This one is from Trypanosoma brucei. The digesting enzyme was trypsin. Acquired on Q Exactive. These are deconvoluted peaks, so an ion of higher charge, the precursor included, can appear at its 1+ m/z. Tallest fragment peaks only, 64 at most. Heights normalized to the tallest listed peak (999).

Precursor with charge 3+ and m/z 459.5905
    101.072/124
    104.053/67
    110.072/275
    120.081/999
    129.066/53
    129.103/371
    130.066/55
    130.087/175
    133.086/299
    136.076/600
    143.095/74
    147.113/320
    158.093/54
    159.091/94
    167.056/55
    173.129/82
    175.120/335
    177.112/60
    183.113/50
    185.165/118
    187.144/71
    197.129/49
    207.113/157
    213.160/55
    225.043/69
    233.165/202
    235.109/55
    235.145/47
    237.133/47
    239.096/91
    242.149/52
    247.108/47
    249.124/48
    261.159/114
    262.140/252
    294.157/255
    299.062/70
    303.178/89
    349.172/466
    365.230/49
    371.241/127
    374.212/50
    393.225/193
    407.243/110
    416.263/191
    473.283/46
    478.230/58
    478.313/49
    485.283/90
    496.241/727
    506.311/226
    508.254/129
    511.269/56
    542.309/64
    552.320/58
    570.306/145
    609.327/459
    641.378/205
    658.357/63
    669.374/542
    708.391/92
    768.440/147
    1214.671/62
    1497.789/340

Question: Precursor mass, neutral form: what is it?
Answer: By the relation M = (m/z − 1.00728) × 3, M is 1375.750 Da.

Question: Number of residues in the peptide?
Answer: A total of 12 residues.

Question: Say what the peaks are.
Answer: 147.113 -> y(1) | 262.140 -> y(2) | 349.172 -> y(3) | 496.241 -> y(4) | 609.327 -> y(5) | 708.391 -> y(6) | 542.309 -> y(9)++ | 294.157 -> b(3) | 393.225 -> b(4) | 506.311 -> b(5) | 669.374 -> b(6) | 768.440 -> b(7) | 130.087 -> y(1)-NH3 | 478.230 -> y(4)-H2O | 129.103 -> a(2) | 365.230 -> a(4) | 478.313 -> a(5) | 641.378 -> a(6) | 185.165 -> internal VL-CO | 207.113 -> internal FS-CO | 213.160 -> internal VL | 233.165 -> internal LF-CO | 235.109 -> internal FS | 237.133 -> internal HV | 261.159 -> internal LF | 407.243 -> internal GHVL | 110.072 -> imm H | 120.081 -> imm F | 136.076 -> imm Y

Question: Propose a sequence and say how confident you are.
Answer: VGHVLYVLFSDK (99%)

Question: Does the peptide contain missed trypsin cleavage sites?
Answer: None were missed.